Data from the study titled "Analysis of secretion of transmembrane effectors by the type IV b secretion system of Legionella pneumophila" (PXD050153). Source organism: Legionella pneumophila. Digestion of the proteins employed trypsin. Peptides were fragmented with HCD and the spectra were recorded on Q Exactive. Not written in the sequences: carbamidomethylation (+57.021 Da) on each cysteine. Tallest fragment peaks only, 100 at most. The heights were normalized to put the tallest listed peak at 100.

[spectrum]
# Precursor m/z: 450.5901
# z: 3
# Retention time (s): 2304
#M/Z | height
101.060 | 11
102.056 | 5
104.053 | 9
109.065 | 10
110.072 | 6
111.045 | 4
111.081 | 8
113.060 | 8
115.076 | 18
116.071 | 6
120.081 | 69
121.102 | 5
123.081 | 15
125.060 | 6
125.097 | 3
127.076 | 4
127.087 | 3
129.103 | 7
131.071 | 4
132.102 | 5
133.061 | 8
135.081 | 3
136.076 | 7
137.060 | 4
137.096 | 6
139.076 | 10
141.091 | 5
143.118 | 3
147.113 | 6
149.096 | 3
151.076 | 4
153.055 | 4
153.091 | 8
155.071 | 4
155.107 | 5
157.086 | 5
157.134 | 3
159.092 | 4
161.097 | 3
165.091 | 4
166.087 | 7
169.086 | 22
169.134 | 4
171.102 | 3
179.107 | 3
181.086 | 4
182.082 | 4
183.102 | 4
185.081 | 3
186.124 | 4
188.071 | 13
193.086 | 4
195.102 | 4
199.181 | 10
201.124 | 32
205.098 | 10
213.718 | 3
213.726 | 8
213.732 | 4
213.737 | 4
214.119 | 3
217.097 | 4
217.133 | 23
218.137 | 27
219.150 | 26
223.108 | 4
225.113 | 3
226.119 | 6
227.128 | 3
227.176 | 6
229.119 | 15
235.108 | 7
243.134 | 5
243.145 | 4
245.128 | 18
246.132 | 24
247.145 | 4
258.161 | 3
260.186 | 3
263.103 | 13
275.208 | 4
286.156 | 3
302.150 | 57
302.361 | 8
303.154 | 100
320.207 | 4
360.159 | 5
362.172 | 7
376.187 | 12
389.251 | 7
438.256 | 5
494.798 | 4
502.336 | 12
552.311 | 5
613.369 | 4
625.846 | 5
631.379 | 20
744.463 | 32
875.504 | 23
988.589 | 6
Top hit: VFDLMLELNKK - firm
Modifications: none | Molecular formula: C62H104N14O17S | Calculated mass: 1348.7425 Da | Error: +4.4 ppm | Cleavages seen: 10 of 10 | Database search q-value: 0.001 | Protein match: Lipoprotein-releasing system ATP-binding protein LolD (lolD, Q5ZT78) | Protein positions: 184-194 | Species: Legionella pneumophila | Stretches of unproven order: none
Fragment annotation: 147.113 (y1+); 275.208 (y2+); 389.251 (y3+); 502.336 (y4+); 631.379 (y5+); 744.463 (y6+); 875.504 (y7+); 438.256 (y7++); 988.589 (y8+); 494.798 (y8++); 552.311 (y9++); 625.846 (y10++); 247.145 (b2+); 362.172 (b3+); 129.103 (y1-H2O+); 613.369 (y5-H2O+); 219.150 (a2+); 360.159 (int. DLM); 376.187 (int. FDL); 102.056 (imm(E)); 104.053 (imm(M)); 120.081 (imm(F))